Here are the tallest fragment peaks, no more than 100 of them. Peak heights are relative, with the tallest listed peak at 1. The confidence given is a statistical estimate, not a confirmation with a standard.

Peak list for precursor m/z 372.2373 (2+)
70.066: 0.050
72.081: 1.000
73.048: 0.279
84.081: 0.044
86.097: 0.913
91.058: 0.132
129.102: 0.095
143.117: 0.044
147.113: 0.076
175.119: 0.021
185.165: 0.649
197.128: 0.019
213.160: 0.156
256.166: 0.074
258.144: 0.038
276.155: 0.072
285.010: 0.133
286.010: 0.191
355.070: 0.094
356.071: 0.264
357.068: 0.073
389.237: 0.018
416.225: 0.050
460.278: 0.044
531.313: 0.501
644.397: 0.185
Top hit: VLAALEK, probability 50%; or VIAAIEK, probability 50%
Leucine and isoleucine cannot be told apart here.
Observed mass: 742.460 Da
Matched peaks (first sequence): 72.081 imm(V), 84.081 imm(K-NH3), 86.097 imm(L/I), 129.102 y1-H2O, 147.113 y1, 185.165 a2, 213.160 b2, 256.166 int(LAA), 258.144 y2-H2O, 276.155 y2, 389.237 y3, 460.278 y4, 531.313 y5, 644.397 y6

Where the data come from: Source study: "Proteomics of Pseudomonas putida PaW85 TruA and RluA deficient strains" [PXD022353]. Sample species: Pseudomonas putida KT2440. Conditions of this sample: strain: PaW85 (KT2440 isogenic); material: whole cells; genotype: truA deletion; medium: M9 glucose + casamino acids; time: mid-log phase. Peptides were produced with trypsin as the protease. Source instrument: LTQ Orbitrap XL.